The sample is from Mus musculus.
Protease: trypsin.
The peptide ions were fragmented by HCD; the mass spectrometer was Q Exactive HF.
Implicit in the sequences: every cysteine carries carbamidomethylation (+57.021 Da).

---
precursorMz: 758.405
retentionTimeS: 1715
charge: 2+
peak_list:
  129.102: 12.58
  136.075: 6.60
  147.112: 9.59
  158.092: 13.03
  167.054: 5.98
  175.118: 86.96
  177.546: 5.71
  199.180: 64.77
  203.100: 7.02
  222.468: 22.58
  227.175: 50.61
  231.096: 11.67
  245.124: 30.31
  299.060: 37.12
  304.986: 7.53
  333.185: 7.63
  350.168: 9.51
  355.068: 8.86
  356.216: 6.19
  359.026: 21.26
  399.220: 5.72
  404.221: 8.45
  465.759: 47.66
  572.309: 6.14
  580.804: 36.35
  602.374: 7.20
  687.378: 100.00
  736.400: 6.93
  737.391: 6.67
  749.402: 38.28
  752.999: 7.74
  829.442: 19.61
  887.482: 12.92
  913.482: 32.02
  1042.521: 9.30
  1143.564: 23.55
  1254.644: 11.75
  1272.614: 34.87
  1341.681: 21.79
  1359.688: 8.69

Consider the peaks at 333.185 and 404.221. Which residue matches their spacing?
The difference is 71.036, which corresponds to alanine (A), residue mass 71.037.

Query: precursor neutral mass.
It comes to 1514.795 Da, via (m/z − 1.00728) × 2.

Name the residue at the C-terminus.
R, arginine.

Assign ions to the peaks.
175.12: y1 +R, 333.19: y3 +AS, 404.22: y4 +A, 687.38: y7 +PSV, 465.76: y9^2+ +SR, 580.80: y11^2+ +TE, 227.18: b2 +LL, 356.22: b3 +E, 829.44: b7, 1254.64: b12, 1341.68: b13 +S, 158.09: y1-17, 245.12: y2-17, 572.31: y6-18, 913.48: y9-17, 1042.52: y10-17, 1143.56: y11-17, 1272.61: y12-17, 199.18: a2, 749.40: p-18^2+, 203.10: internal-ET-28, 231.10: internal-ET

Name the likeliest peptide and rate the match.
- LLETESRPSVAASR (confident, 99%)

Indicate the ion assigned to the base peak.
m/z 687.378 corresponds to y7, i.e. the last 7 residues (PSVAASR), charge 1+.

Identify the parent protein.
BRCA1-A complex subunit Abraxas 1 (Abraxas1, Q8BPZ8), residues 361 to 374.